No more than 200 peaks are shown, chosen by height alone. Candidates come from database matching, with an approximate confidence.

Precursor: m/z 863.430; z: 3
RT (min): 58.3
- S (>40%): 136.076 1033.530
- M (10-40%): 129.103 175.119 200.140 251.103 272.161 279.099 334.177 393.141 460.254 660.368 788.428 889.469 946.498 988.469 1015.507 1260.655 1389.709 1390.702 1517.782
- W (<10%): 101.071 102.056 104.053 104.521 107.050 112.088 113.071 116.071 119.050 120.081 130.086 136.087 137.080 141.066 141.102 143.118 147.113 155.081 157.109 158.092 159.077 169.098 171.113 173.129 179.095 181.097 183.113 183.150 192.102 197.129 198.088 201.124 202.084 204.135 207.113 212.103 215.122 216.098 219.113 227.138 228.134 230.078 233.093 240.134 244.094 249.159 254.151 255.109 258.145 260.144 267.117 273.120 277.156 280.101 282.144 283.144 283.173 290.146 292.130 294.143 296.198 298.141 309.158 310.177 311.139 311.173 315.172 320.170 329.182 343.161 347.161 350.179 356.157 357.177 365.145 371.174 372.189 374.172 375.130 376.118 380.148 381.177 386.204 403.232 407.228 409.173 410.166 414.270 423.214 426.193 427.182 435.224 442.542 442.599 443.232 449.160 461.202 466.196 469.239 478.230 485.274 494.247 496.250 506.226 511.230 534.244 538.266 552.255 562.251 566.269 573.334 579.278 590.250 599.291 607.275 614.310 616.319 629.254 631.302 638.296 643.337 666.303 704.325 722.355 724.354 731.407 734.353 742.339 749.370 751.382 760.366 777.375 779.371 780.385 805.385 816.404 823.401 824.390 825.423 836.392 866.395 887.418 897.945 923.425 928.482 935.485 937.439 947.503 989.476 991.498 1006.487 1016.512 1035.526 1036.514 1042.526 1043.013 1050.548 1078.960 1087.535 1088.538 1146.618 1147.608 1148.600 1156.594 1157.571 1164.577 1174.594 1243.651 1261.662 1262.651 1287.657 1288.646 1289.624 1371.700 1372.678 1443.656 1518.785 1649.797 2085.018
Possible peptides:
1. YDNLTGLYMKENISGTGASIGLDR, 0.99
Modified residues: none; Chemical formula: C111H178N30O39S; Share of listed intensity explained: 71%; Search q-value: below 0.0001; Precursor neutral mass: 2587.268 Da
Ions assigned:
136.076: imm Y
1033.530: y11
946.498: y10
175.119: y1
393.141: b3
279.099: b2
788.428: y8
1517.782: y15
1260.655: y13
660.368: y6
460.254: y4
200.140: internal NL-CO
251.103: a2
1390.702: y14 13C
1389.709: y14
272.161: internal LTG
334.177: internal GLY
889.469: y9
230.078: internal DN
1146.618: y12
731.407: y7
228.134: internal NL
573.334: y5
260.144: internal MK
928.482: y10-H2O
273.120: y2-NH3
435.224: internal TGLY
311.173: internal NLT-H2O
478.230: a4
506.226: b4
104.053: imm M
329.182: internal NLT
183.113: internal IS-H2O
159.077: internal TG
372.189: internal KEN
240.134: internal KE-H2O
290.146: y2
201.124: internal IS
249.159: internal LY-CO
1371.700: y14-H2O
216.098: internal GTG
277.156: internal LY
198.088: internal GTG-H2O
171.113: internal GL
158.092: y1-NH3
254.151: internal LTG-H2O
991.498: y19++
137.080: imm Y 13C
343.161: internal DNL
258.145: internal KE
947.503: y10 13C
244.094: internal EN
777.375: b7
365.145: a3
816.404: y16-NH3++
143.118: internal GL-CO
173.129: internal IS-CO
375.130: b3-H2O
1372.678: y14-NH3
923.425: b8-NH3
386.204: y3-NH3
590.250: b5-NH3
897.945: y17-NH3++
357.177: internal ENI
112.088: imm R-NH3
485.274: internal KENI
403.232: y3
1518.785: y15 13C
141.066: internal TG-H2O
1261.662: y13 13C
102.056: imm E
607.275: b5
579.278: a5
643.337: y6-NH3
202.084: internal DN-CO
157.109: y1-H2O
376.118: b3-NH3
280.101: b2 13C

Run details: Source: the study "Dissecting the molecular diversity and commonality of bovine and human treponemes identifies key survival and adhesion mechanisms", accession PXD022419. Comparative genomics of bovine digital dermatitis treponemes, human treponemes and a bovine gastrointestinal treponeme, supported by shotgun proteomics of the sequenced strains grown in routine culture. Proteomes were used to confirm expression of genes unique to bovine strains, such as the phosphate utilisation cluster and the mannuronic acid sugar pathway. Experimental condition: material: cell pellet. Digestion: trypsin. For these measurements the instrument was Q Exactive.